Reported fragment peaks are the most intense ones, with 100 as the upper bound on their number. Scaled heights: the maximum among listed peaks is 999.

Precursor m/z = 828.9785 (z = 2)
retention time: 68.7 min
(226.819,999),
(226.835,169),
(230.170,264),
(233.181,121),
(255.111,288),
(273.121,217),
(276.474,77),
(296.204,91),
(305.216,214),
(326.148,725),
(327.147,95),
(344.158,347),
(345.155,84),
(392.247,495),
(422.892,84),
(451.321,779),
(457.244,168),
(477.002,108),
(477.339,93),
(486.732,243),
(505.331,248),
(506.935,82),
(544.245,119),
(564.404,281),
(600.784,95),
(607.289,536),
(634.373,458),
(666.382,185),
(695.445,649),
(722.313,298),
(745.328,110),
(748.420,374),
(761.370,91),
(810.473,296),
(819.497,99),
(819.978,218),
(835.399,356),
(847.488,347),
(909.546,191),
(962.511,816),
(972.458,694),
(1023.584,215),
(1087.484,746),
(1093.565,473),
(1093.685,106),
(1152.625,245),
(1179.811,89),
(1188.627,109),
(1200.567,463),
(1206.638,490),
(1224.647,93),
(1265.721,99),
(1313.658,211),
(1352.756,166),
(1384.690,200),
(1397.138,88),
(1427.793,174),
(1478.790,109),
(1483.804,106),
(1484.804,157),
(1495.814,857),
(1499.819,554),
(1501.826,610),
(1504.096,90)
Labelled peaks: intact tag at 305.216, b1 at 392.247, y1 at 451.321, a2 at 477.339, b2 at 505.331, y2 at 564.404, b3 at 634.373, y3 at 695.445, b4 at 748.420, y4 at 810.473, a5 at 819.497, p-18^2 at 819.978, b5 at 847.488, y5 at 909.546, b6 at 962.511, y6 at 1023.584, b7 at 1093.565, y7 at 1152.625, b8-18 at 1188.627, b8 at 1206.638, y8 at 1265.721
Candidate: [TMTpro]-SIENVDMLK[TMTpro] (confidence 0.99)
Chemical formula: C60[13C]14H127N13[15N]4O22S
Calculated monoisotopic mass: 1655.9413 Da
Matched intensity: 39%
Bond coverage: 8 of 8
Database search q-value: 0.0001

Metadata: Proteolysis was carried out with trypsin. Measurements were performed with Orbitrap Fusion Lumos as the instrument.